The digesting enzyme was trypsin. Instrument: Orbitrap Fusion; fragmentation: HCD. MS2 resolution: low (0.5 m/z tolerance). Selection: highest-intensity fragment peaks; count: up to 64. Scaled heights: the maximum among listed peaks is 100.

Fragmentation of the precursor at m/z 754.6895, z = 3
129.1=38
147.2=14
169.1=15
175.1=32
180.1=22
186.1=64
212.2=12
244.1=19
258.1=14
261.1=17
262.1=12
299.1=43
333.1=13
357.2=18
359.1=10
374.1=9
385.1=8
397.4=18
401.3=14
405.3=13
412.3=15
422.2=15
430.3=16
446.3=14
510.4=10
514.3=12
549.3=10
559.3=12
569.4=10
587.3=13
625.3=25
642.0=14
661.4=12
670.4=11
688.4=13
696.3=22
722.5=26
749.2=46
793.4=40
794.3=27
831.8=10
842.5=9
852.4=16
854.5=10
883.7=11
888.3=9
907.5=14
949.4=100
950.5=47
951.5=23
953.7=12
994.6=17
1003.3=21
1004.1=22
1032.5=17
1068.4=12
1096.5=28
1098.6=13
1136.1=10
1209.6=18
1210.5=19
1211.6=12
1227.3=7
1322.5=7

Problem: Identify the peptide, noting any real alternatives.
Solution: QEVEDRELNNQNPWTFSR 99%

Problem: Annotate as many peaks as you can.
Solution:
175.1 → y1+
258.1 → b2+
357.2 → b3+
397.4 → y6++
510.4 → y4+
696.3 → y5+
793.4 → y6+
831.8 → y13++
907.5 → y7+
953.7 → y15++
1003.3 → y16++
1227.3 → b10+

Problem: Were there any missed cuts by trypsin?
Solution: Yes, 1: after R6.